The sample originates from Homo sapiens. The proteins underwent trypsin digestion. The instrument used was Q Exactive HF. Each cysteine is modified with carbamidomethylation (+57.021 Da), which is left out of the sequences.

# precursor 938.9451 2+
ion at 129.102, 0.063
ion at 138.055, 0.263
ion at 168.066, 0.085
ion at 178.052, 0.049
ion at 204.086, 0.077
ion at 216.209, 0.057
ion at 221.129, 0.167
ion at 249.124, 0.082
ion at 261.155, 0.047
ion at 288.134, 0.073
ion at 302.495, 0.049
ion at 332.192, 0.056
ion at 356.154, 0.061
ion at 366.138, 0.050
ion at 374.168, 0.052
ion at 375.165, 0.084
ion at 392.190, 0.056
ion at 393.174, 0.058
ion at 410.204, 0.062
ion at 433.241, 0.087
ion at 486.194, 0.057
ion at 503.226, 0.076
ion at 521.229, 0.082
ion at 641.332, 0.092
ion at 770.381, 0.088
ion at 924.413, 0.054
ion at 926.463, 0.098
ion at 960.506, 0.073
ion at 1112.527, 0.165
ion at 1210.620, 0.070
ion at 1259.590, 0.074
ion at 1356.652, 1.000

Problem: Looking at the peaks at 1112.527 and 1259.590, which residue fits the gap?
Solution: A gap of 147.063 fits phenylalanine (F), residue mass 147.068.

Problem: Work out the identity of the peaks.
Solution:
261.155 → y2 +NK
332.192 → y3 +A
433.241 → y4 +T
641.332 → y6 +HA
770.381 → y7 +E
926.463 → y9 +GV
1112.527 → y11 +GQ[Deamidated]
1259.590 → y12 +F
1356.652 → y13 +P
249.124 → b2 +FT
393.174 → b4 +GS
521.229 → b5 +Q
129.102 → y1-18
288.134 → b3-18
375.165 → b4-18
503.226 → b5-18
221.129 → a2
374.168 → internal-TGSQ

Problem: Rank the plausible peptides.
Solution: FTGSQPFGQ[Deamidated]GVEHATANK 95%

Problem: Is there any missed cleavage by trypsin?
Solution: None present.